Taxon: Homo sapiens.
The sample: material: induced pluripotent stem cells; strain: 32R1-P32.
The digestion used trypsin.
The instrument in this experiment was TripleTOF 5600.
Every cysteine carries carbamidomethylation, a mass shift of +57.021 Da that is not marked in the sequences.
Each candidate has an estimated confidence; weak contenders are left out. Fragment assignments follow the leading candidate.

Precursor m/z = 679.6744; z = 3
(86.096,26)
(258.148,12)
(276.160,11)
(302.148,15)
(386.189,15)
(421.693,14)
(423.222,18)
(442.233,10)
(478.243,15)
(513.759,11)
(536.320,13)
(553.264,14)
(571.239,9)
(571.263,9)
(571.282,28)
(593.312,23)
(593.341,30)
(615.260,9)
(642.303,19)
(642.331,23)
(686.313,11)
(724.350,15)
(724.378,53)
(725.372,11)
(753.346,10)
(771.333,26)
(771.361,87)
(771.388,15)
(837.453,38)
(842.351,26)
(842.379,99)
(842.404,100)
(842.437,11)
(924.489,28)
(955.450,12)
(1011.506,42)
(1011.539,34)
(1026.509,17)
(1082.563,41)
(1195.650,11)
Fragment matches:
276.160  y2 +EK
1011.539  y8
1082.563  y9 +A
1026.509  b10
258.148  y2-H2O
86.096  imm(L/I)
Potential peptides:
#1 SESLELPQAAPPQIYHEK (0.60)